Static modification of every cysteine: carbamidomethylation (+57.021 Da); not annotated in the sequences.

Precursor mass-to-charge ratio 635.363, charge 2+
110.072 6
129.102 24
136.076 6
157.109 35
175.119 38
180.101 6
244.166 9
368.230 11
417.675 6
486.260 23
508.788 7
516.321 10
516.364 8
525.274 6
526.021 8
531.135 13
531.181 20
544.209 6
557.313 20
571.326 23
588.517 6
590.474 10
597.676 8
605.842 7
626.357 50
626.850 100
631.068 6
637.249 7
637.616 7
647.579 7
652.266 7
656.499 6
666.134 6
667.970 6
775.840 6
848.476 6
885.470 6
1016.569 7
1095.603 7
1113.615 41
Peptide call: RPPAPAHASPIR
How sure: probable, 90%
Calculated monoisotopic mass: 1268.7102 Da
Cleavages seen: 5 of 11
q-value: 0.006
From protein: Nestin (Nes, Q6P5H2)
Protein's organism: Mus musculus
Measured neutral mass: 1268.711 Da
Ions assigned: imm. H 110.072 | y1-H2O 157.109 | y1 175.119 | y3-NH3 368.230 | y10²⁺ 508.788 | y11²⁺ 557.313 | precursor-H2O²⁺ 626.357 | precursor-NH3²⁺ 626.850 | y8 848.476 | b9 885.470 | y10 1016.569 | b11 1095.603 | y11 1113.615

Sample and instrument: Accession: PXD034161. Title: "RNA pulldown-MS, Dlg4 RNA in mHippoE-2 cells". organism=Mus musculus. The sample: strain: mHippoE-2; material: hippocampal cell line lysate; extract: RNA pulldown, streptavidin-agarose, biotin elution. Enzyme used for proteolysis: trypsin. The instrument was Q Exactive HF.